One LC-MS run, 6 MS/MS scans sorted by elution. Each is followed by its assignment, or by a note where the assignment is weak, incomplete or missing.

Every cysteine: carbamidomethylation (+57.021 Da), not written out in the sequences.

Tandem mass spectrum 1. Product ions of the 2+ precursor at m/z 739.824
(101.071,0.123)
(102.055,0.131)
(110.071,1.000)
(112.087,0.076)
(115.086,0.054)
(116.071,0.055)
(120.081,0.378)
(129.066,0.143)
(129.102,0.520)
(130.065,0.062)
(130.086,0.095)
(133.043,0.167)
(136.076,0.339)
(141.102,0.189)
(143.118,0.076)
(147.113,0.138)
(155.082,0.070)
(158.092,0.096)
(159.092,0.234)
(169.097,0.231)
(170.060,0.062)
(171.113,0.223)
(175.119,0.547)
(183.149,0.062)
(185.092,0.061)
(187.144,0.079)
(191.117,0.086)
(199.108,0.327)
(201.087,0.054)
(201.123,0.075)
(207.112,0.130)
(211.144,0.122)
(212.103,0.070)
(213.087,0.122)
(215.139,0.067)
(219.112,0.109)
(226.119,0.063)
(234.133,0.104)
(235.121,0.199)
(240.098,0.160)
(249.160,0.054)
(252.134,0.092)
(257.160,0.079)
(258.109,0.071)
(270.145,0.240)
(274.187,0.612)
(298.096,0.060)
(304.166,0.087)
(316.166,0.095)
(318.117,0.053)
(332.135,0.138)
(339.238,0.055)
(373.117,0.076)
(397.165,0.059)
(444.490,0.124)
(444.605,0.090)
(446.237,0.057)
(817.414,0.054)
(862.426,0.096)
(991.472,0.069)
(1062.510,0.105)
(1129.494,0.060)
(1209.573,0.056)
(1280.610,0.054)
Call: HPDCFLCTICR
How sure: 50%
Also possible: anything else (confidence 50%)
Identified fragments: 175.119 y1; 1129.494 y8; 235.121 b2; 158.092 y1-17; 318.117 y2-17; 332.135 b3-18; 373.117 PDC internal; 110.071 imm H; 112.087 imm R-17; 120.081 imm F; 133.043 imm C(cam)

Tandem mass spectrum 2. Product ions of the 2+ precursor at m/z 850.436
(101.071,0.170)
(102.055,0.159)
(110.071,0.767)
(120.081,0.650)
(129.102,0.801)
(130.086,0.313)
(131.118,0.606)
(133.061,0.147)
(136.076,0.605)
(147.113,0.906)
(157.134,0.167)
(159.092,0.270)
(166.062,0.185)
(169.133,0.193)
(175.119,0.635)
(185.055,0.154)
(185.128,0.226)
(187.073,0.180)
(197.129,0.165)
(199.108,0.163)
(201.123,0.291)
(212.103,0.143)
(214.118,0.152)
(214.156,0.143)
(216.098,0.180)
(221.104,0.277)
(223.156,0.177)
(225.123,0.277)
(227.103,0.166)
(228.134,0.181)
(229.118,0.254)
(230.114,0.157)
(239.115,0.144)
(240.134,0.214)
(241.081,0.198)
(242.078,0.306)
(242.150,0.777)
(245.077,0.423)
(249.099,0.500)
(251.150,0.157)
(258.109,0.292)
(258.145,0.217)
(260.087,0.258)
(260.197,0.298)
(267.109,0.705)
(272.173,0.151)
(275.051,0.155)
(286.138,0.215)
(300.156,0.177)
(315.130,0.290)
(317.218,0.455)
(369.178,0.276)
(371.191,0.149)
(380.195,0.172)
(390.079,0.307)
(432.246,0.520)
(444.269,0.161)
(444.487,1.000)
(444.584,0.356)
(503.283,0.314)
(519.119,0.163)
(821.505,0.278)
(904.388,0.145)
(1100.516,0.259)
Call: IQEGVLDVNNDAN[Deamidated]GIK
How sure: 90%
Also possible: -
Mods: deamidation on N13 | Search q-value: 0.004 | Residues whose order the peaks leave open: I1-Q2, G4-D11
Identified fragments: 147.113 y1; 260.197 y2; 317.218 y3; 432.246 y4; 503.283 y5; 242.150 b2; 371.191 b3; 129.102 y1-18; 130.086 y1-17; 225.123 b2-17; 214.156 a2; 286.138 EGV internal; 315.130 QEG internal; 101.071 imm Q; 102.055 imm E

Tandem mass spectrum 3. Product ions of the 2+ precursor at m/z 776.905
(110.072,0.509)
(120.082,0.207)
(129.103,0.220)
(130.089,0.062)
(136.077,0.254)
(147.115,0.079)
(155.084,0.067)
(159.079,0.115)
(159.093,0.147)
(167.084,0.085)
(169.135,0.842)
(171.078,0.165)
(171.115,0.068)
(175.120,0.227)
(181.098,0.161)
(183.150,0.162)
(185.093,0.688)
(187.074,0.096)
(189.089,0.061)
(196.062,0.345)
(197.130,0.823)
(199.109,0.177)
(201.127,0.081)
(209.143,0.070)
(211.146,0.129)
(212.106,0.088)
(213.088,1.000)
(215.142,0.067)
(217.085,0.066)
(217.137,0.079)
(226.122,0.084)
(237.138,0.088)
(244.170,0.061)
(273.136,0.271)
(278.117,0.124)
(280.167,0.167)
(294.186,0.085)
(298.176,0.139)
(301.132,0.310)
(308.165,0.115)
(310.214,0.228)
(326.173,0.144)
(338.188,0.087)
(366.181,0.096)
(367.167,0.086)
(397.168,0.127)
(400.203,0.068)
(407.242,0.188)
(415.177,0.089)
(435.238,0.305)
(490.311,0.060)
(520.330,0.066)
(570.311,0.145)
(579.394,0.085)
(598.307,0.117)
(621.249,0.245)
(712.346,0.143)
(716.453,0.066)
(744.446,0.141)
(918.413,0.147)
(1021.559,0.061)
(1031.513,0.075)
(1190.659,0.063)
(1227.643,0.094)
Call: DPIPVLPTVHYNMG
How sure: 65%
Also possible: anything else (confidence 35%)
Identified fragments: 621.249 y5; 918.413 y8; 1031.513 y9; 1227.643 y11; 213.088 b2; 326.173 b3; 308.165 b3-18; 185.093 a2; 298.176 a3; 310.214 IPV internal; 400.203 VHY internal; 415.177 HYN internal; 435.238 PTVH internal; 598.307 PTVHY internal; 712.346 PTVHYN internal; 110.072 imm H; 136.077 imm Y

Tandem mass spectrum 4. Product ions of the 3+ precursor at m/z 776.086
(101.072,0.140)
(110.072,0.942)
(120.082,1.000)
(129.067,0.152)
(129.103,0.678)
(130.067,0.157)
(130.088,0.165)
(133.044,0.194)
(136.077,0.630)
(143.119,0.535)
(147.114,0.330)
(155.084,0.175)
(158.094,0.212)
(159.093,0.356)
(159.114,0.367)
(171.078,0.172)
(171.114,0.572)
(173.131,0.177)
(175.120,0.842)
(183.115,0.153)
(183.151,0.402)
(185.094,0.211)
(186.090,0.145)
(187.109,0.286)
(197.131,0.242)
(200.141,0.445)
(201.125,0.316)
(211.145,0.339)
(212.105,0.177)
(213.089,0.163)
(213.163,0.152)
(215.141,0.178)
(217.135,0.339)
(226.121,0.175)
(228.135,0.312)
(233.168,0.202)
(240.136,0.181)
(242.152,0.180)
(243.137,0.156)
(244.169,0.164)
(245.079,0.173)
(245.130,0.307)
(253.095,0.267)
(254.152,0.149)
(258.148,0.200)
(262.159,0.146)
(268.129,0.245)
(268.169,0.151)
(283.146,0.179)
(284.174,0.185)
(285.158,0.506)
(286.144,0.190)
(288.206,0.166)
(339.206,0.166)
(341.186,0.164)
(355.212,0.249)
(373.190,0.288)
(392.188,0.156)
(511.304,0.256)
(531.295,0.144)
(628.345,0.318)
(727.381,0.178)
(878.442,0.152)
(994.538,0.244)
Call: GINIAGSPFQFTVGPITDGVAHK
How sure: 90%
Also possible: -
Mods: none | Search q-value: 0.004 | Residues whose order the peaks leave open: G1-I2, I4-V13, G14-I16, T17-D18, G19-V20
Identified fragments: 147.114 y1; 284.174 y2; 355.212 y3; 511.304 y5; 727.381 y7; 994.538 y10; 171.114 b2; 285.158 b3; 129.103 y1-18; 130.088 y1-17; 268.129 b3-17; 143.119 a2; 228.135 GVA internal; 240.136 TVG-18 internal; 242.152 IAG internal; 254.152 VGP internal; 258.148 TVG internal; 268.169 GPI internal; 373.190 PFQ internal; 101.072 imm Q; 110.072 imm H; 120.082 imm F

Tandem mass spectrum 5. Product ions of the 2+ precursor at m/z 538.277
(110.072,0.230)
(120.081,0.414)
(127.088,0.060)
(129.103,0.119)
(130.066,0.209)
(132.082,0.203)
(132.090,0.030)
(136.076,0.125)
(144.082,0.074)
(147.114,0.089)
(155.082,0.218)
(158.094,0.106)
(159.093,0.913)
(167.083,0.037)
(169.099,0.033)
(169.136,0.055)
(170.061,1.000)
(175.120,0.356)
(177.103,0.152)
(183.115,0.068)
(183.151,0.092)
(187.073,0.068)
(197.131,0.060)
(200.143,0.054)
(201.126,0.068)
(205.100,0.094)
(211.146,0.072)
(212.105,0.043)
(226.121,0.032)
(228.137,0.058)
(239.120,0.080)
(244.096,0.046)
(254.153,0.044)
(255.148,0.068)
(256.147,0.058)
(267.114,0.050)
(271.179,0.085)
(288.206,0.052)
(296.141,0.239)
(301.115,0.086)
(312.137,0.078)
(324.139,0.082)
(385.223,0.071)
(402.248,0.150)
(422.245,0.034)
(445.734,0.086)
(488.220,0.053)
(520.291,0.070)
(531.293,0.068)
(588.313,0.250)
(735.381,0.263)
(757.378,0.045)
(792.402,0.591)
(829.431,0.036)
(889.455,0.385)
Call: WPGFGENLR
How sure: 99%
Also possible: -
Mods: none | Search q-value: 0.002 | Residues whose order the peaks leave open: none
Identified fragments: 175.120 y1; 288.206 y2; 402.248 y3; 531.293 y4; 588.313 y5; 735.381 y6; 792.402 y7; 889.455 y8; 158.094 y1-17; 271.179 y2-17; 385.223 y3-17; 256.147 a2; 127.088 PG-28 internal; 155.082 PG internal; 177.103 GF-28 internal; 187.073 GE internal; 205.100 GF internal; 228.137 NL internal; 244.096 EN internal; 301.115 GEN internal; 488.220 PGFGE internal; 120.081 imm F; 159.093 imm W

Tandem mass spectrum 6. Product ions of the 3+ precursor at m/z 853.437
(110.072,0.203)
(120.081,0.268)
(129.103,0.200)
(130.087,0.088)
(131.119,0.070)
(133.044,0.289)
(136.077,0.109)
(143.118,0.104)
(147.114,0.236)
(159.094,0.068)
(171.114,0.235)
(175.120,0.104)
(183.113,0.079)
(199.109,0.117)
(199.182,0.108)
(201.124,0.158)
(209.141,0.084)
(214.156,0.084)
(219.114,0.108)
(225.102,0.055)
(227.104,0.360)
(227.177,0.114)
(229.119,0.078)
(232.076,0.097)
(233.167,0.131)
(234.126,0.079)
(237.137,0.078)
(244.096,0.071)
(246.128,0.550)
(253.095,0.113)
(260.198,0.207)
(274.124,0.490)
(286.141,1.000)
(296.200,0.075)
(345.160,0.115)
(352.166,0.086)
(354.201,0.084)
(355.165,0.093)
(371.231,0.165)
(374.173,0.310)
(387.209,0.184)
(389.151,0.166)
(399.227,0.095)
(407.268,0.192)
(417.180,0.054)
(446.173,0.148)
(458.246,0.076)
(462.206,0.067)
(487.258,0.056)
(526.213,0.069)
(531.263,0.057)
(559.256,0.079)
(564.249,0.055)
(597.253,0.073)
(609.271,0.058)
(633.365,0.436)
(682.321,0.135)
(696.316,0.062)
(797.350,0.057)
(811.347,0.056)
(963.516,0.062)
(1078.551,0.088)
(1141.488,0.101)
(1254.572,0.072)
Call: LGDLCLLACLDHVDKSDPEFLK
How sure: 90%
Also possible: -
Mods: only the fixed ones | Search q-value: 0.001 | Residues whose order the peaks leave open: L1-G2, L6-V13, K15-D17, P18-E19
Identified fragments: 147.114 y1; 260.198 y2; 407.268 y3; 633.365 y5; 963.516 y8; 1078.551 y9; 171.114 b2; 286.141 b3; 399.227 b4; 559.256 b5; 129.103 y1-18; 130.087 y1-17; 531.263 y9-17(2+); 143.118 a2; 371.231 a4; 345.160 LAC internal; 352.166 DHV internal; 374.173 PEF internal; 387.209 LCL internal; 389.151 DLC internal; 446.173 GDLC internal; 458.246 CLLA internal; 487.258 PEFL internal; 526.213 CLDH internal; 110.072 imm H; 120.081 imm F; 133.044 imm C(cam)

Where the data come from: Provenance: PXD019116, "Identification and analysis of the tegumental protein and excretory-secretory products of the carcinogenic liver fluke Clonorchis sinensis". The study's record names Rattus norvegicus and Clonorchis sinensis. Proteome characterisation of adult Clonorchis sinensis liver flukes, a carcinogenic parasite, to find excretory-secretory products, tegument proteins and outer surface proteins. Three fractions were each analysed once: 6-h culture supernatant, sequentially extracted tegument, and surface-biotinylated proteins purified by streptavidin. Proteins in urea lysis buffer were acetone precipitated, reduced, alkylated and trypsin digested, then desalted on Strata X SPE. NanoLC (EASY-nLC 1000, C18) coupled to an LTQ Orbitrap Elite, data-dependent top-20 HCD. Sample details: time: adult stage. Protease for the digest: trypsin. Measured on LTQ Orbitrap Elite.